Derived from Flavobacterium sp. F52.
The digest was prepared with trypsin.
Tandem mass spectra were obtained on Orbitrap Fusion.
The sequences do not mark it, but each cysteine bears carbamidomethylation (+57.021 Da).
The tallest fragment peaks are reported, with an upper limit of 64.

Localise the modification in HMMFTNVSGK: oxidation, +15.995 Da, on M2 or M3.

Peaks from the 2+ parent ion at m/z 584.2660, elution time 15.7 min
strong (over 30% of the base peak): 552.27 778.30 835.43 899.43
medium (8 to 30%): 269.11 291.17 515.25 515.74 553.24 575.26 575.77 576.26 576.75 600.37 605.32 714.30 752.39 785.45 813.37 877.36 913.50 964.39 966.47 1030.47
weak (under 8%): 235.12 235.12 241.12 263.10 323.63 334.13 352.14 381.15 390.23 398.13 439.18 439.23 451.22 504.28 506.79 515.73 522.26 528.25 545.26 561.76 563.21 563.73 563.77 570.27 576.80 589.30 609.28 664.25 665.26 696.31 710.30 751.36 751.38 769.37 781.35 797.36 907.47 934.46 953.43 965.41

The peptide is HMM(+15.99)FTNVSGK; the site is M3. Judged by b2 at 269.11 and y8 at 899.43, the fit is to M3 and not to M2.

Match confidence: 99%
Peak assignments:
b2 269.11
y3 291.17
b5-H2O²⁺ 323.63
b3-CH4SO 352.14
y4 390.23
b3-H2O 398.13
y5 504.28
y9²⁺ 515.74
precursor-CH4SO²⁺ 552.27
b4 563.21
precursor-H2O²⁺ 575.26
y6 605.32
b5 664.25
b6-CH4SO 714.30
y7 752.39
b6 778.30
b7-CH4SO 813.37
y8-CH4SO 835.43
b7 877.36
y8 899.43
b8 964.39
y9-CH4SO 966.47
y9 1030.47